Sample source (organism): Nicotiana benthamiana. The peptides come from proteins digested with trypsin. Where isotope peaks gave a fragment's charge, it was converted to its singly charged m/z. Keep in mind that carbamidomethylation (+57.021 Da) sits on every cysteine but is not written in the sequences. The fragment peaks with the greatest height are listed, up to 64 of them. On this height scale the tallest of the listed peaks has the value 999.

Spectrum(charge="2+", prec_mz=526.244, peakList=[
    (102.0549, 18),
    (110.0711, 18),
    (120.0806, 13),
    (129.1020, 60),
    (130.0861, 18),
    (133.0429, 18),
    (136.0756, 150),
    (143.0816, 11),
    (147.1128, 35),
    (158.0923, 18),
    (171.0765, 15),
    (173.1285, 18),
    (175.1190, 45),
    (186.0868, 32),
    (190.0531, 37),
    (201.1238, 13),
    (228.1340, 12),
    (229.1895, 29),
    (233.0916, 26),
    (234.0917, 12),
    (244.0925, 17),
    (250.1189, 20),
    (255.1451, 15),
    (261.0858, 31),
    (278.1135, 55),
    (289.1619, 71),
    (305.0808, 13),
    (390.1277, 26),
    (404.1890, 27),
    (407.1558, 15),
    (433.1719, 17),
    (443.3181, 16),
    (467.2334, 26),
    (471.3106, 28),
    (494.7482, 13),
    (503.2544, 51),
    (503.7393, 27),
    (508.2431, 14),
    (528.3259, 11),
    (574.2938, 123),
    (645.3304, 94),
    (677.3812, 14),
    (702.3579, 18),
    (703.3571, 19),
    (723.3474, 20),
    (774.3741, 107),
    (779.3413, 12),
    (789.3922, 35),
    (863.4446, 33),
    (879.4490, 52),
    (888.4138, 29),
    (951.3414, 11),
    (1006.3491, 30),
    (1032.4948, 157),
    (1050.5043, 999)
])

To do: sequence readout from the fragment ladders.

The precursor, m/z 526.244 with charge state 2+, has neutral mass 1050.473 Da.

For the y series, read from the C-terminus and start from water plus a proton (19.018):
y1 175.1190: +156.1012 = R
y2 289.1619: +114.0429 = N
y3 404.1890: +115.0271 = D
y4 503.2544: +99.0654 = V
y5 574.2938: +71.0394 = A
y6 645.3304: +71.0366 = A
y7 774.3741: +129.0437 = E
y8 888.4138: +114.0397 = N
Interval from the last y ion to the full peptide (MH+): 163.07 = Y

Reading from the N-terminal end, the b series starts at a proton (1.007):
b2 278.1135: +277.1062 = a gap that may be N + Y (this step gives no order)
b3 407.1558: +129.0423 = E

Assigned peptide YNEAAVDNR, theoretical mass 1050.473 Da.

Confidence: almost certain
Marked peaks: 175.1190 y1, 289.1619 y2, 404.1890 y3, 503.2544 y4, 574.2938 y5, 645.3304 y6, 774.3741 y7, 888.4138 y8, 278.1135 b2, 407.1558 b3, 158.0923 y1-17, 261.0858 b2-17, 390.1277 b3-17, 250.1189 a2, 102.0549 immonium E, 136.0756 immonium Y